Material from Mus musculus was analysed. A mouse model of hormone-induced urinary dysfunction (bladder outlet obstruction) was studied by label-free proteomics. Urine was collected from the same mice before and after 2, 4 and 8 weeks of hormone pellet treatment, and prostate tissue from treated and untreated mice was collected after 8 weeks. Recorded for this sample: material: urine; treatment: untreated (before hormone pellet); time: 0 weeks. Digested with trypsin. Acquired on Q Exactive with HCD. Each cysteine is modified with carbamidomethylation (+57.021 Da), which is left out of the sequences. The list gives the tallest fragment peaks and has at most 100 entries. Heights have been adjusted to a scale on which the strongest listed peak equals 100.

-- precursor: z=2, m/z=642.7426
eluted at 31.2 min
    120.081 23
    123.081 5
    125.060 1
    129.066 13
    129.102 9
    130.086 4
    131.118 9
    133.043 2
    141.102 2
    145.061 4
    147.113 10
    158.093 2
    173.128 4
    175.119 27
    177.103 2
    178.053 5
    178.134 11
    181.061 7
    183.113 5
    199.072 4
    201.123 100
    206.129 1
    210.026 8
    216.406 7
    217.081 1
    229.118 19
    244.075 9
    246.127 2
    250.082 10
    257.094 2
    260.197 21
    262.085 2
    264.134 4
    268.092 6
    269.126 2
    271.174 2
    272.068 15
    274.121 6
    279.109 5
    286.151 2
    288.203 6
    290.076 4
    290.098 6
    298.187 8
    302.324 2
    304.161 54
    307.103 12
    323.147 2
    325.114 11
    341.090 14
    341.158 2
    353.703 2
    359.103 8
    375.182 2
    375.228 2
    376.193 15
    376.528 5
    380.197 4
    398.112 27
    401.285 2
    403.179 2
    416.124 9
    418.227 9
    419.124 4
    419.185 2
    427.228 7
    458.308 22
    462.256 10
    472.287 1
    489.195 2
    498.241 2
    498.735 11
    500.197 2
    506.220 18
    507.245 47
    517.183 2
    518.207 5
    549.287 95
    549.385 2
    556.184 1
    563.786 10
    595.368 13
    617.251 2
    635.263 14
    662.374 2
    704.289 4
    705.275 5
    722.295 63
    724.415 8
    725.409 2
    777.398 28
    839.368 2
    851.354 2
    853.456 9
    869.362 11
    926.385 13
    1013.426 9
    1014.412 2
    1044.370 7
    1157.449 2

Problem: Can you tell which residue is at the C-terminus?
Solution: Arginine [R].

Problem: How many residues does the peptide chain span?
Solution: It contains 11 residues.

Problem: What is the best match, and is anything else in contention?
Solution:
#1 (pyro)-QCSGFSESDER 99%

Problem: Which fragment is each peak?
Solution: 120.081 (F immonium) | 133.043 (C(cam) immonium) | 158.093 (y1-NH3+) | 175.119 (y1+) | 244.075 (a2+) | 272.068 (b2+) | 286.151 (y2-H2O+) | 304.161 (y2+) | 341.090 (b3-H2O+) | 359.103 (b3+) | 398.112 (b4-H2O+) | 416.124 (b4+) | 419.185 (y3+) | 489.195 (y4-NH3+) | 506.220 (y4+) | 617.251 (y5-H2O+) | 635.263 (y5+) | 704.289 (y6-H2O+) | 705.275 (y6-NH3+) | 722.295 (y6+) | 851.354 (y7-H2O+) | 869.362 (y7+) | 926.385 (y8+) | 1013.426 (y9+)

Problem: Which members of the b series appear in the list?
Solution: b2, b3 and b4.